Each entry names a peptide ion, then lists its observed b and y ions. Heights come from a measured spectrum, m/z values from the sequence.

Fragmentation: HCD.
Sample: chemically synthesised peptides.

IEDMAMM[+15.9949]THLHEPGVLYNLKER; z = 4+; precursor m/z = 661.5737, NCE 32
175.119	30% "y1"
243.134	75% "b2"
304.162	11% "y2"
358.161	54% "b3"
411.727	12% "y6^2"
432.257	15% "y3"
468.269	16% "y7^2"
517.803	5% "y8^2"
545.341	16% "y4"
594.840	100% "y10^2"
659.383	41% "y5"
695.352	31% "y17^3"
719.031	30% "y18^3"
727.891	13% "y12^2"
762.711	20% "y19^3"
784.433	21% "y13^2"
801.054	39% "y20^3"
822.447	64% "y6"
844.068	13% "y21^3"
852.963	5% "y14^2"
903.487	19% "y15^2"
935.531	58% "y7"
977.004	18% "y16^2"
1042.524	22% "y17^2"
1078.043	24% "y18^2"
1091.621	11% "y9"
1188.674	64% "y10"
1317.716	7% "y11"

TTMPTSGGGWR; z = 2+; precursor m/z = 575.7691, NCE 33
175.119	2% "y1"
203.103	22% "b2"
310.151	1% "y6^2"
334.143	1% "b3"
360.675	1% "y7^2"
361.198	1% "y2"
409.201	35% "y8^2"
418.220	1% "y3"
431.196	1% "b4"
474.721	6% "y9^2"
475.241	4% "y4"
532.263	9% "y5"
619.295	23% "y6"
720.342	22% "y7"
817.395	100% "y8"
948.436	15% "y9"
1049.483	1% "y10"

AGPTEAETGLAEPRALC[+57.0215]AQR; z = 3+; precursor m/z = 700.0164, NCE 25
129.066	2% "b2"
226.119	6% "b3"
327.166	7% "b4"
456.209	12% "b5"
486.264	27% "y8^2"
527.246	6% "b6"
550.785	7% "y9^2"
586.304	11% "y10^2"
642.846	8% "y11^2"
647.329	2% "y5"
656.289	5% "b7"
671.356	36% "y12^2"
690.841	5% "b14^2"
721.880	47% "y13^2"
757.336	3% "b8"
786.402	57% "y14^2"
821.920	100% "y15^2"
886.441	58% "y16^2"
927.442	1% "b10"
936.965	29% "y17^2"
985.492	6% "y18^2"
1127.521	1% "b12"

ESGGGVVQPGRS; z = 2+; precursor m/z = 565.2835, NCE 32
106.050	1% "y1"
217.082	4% "b2"
262.151	1% "y2"
274.103	1% "b3"
319.172	3% "y3"
322.180	1% "y6^2"
331.125	1% "b4"
388.146	4% "b5"
416.225	100% "y4"
428.735	1% "y9^2"
457.246	3% "y10^2"
487.215	7% "b6"
512.762	1% "b11^2"
544.284	50% "y5"
586.283	2% "b7"
643.352	80% "y6"
714.342	1% "b8"
742.421	11% "y7"
799.442	13% "y8"
856.464	10% "y9"
913.485	20% "y10"
1000.517	3% "y11"

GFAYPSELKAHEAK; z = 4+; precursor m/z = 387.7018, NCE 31
147.113	37% "y1"
205.097	34% "b2"
218.150	28% "y2"
276.134	8% "b3"
338.186	7% "y9^3"
342.195	3% "y6^2"
347.193	9% "y3"
370.536	31% "y10^3"
398.737	11% "y7^2"
424.891	2% "y11^3"
463.259	5% "y8^2"
484.251	16% "y4"
506.775	40% "y9^2"
555.289	100% "y5"
555.301	100% "y10^2"
683.383	20% "y6"
796.468	13% "y7"
925.510	9% "y8"
1012.542	15% "y9"

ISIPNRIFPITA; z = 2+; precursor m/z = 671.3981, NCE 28
191.103	73% "y2"
201.123	22% "b2"
304.187	1% "y3"
314.207	4% "b3"
341.206	1% "b6^2"
397.748	1% "b7^2"
401.239	48% "y4"
411.260	1% "b4"
471.282	16% "b8^2"
514.798	30% "y9^2"
519.808	33% "b9^2"
548.308	8% "y5"
571.340	8% "y10^2"
576.350	7% "b10^2"
626.874	12% "b11^2"
681.404	4% "b6"
794.488	12% "b7"
931.536	3% "y8"
941.557	88% "b8"
1028.589	100% "y9"
1038.609	3% "b9"
1141.673	6% "y10"
1151.693	50% "b10"
1228.705	7% "y11"
1252.741	1% "b11"

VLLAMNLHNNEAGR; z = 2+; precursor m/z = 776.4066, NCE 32
175.119	13% "y1"
213.160	70% "b2"
232.140	8% "y2"
303.178	17% "y3"
326.244	38% "b3"
397.281	23% "b4"
399.186	9% "y7^2"
432.220	4% "y4"
512.750	14% "y9^2"
546.263	16% "y5"
578.270	36% "y10^2"
613.788	40% "y11^2"
660.306	49% "y6"
670.330	58% "y12^2"
726.872	23% "y13^2"
755.448	5% "b7"
797.365	100% "y7"
910.449	39% "y8"
1024.492	68% "y9"
1155.532	60% "y10"
1226.569	60% "y11"
1339.654	29% "y12"

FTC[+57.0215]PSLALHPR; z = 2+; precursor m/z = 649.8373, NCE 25
249.123	5% "b2"
272.172	22% "y2"
409.154	17% "b3"
409.231	15% "y3"
445.764	20% "y8^2"
525.779	84% "y9^2"
576.303	12% "y10^2"
593.352	11% "y5"
793.468	5% "y7"
890.521	100% "y8"
1027.503	5% "b9"
1050.551	17% "y9"

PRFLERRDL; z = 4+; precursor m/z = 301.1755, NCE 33
127.584	6% "b2^2"
132.102	5% "y1"
201.118	6% "b3^2"
254.161	100% "b2"
280.169	14% "y4^2"
344.690	88% "y5^2"
368.881	12% "y8^3"
400.232	22% "b6^2"
401.230	39% "b3"
401.233	39% "y6^2"
403.230	10% "y3"
474.767	22% "y7^2"
514.314	6% "b4"
643.356	6% "b5"

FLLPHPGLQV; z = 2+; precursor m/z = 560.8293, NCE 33
118.086	6% "y1"
246.145	7% "y2"
261.160	96% "b2"
359.229	1% "y3"
374.244	5% "b3"
416.250	1% "y4"
430.753	2% "y8^2"
513.303	100% "y5"
608.355	4% "b5"
650.362	25% "y6"
747.415	76% "y7"
762.430	2% "b7"
860.499	63% "y8"
875.514	8% "b8"
973.583	14% "y9"
1003.572	6% "b9"

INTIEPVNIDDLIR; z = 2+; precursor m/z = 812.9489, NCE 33
175.119	7% "y1"
228.134	22% "b2"
288.203	1% "y2"
329.182	35% "b3"
401.287	9% "y3"
442.266	2% "b4"
516.314	11% "y4"
527.798	8% "y9^2"
571.309	3% "b5"
631.341	6% "y5"
744.425	4% "y6"
858.468	12% "y7"
957.536	4% "y8"
1054.589	100% "y9"
1183.632	40% "y10"
1296.716	9% "y11"
1397.763	10% "y12"

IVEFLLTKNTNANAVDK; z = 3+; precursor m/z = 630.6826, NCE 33
147.113	84% "y1"
213.160	100% "b2"
262.140	64% "y2"
342.202	31% "b3"
361.208	18% "y3"
432.245	17% "y4"
489.271	13% "b4"
546.288	18% "y5"
588.304	50% "y11^2"
617.325	33% "y6"
644.846	41% "y12^2"
701.388	43% "y13^2"
731.368	23% "y7"
774.923	59% "y14^2"
832.416	35% "y8"
839.444	100% "y15^2"
888.978	23% "y16^2"
946.459	66% "y9"
1074.554	27% "y10"
1175.601	43% "y11"
1288.686	14% "y12"